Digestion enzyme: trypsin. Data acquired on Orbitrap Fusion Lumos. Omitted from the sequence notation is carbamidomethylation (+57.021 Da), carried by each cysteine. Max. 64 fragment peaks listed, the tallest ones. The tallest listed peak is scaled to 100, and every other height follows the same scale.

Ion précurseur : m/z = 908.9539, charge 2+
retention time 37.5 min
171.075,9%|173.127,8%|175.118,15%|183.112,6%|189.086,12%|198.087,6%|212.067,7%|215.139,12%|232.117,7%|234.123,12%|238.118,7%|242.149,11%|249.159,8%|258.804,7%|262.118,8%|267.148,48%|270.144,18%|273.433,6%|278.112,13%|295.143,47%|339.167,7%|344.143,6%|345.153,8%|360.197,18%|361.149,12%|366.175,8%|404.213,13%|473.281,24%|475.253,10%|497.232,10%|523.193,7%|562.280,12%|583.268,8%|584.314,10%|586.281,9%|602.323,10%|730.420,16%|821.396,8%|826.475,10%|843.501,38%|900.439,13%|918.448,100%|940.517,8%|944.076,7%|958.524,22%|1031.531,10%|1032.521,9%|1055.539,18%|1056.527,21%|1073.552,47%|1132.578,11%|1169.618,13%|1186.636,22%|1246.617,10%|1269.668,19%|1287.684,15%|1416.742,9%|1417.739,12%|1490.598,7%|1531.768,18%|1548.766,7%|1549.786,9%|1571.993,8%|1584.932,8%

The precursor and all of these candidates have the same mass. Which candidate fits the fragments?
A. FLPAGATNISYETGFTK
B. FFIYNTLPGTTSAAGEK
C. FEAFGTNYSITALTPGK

(B)
Matched b and y fragment ions: 0 for A, 9 for B and 0 for C.

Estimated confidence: confident
Fragment matches:
- a2, 267.148
- b2, 295.143
- y4, 404.213
- y5, 475.253
- y6, 562.280
- y9, 821.396
- precursor-NH3++, 900.439
- y10, 918.448
- y11, 1031.531
- y12, 1132.578
- y13, 1246.617